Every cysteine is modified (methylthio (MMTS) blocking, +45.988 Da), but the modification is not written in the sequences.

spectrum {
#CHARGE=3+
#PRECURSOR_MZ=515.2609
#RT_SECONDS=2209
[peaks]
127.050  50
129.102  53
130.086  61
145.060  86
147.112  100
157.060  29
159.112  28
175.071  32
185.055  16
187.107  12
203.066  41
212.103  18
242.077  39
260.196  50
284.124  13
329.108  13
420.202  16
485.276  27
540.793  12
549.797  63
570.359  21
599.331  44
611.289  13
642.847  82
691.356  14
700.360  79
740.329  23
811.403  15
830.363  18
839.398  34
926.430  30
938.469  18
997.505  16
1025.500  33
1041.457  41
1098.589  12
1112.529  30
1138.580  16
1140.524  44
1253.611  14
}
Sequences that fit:
1) GSDSVENREPNVIK 99%
Calculated monoisotopic mass: 1542.7638 Da; Precursor mass error: -1.9 ppm; Share of listed intensity explained: 70%; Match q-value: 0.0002; From protein: Uncharacterized protein (AXG93_1823s1020, A0A176VWK6); Location: 11-24; Measured neutral mass: 1542.761 Da; Residues whose order the peaks leave open: G1-S2, N7-E9, P10-V12
Peak assignments: 127.050 b2-H2O, 129.102 y1-H2O, 130.086 y1-NH3, 145.060 b2, 147.112 y1, 159.112 internal-SV-CO, 175.071 internal-SD-CO, 185.055 internal-SD-H2O, 187.107 internal-SV, 203.066 internal-SD, 212.103 internal-PN, 242.077 b3-H2O, 260.196 y2, 329.108 b4-H2O, 485.276 y8++, 540.793 y9-H2O++, 549.797 y9++, 570.359 y5, 599.331 y10++, 642.847 y11++, 691.356 y12-H2O++, 700.360 y12++, 1098.589 y9

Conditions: The analysed material came from Marchantia polymorpha. Digestion of the proteins employed trypsin. Spectra were recorded on Orbitrap Exploris 480 using HCD fragmentation.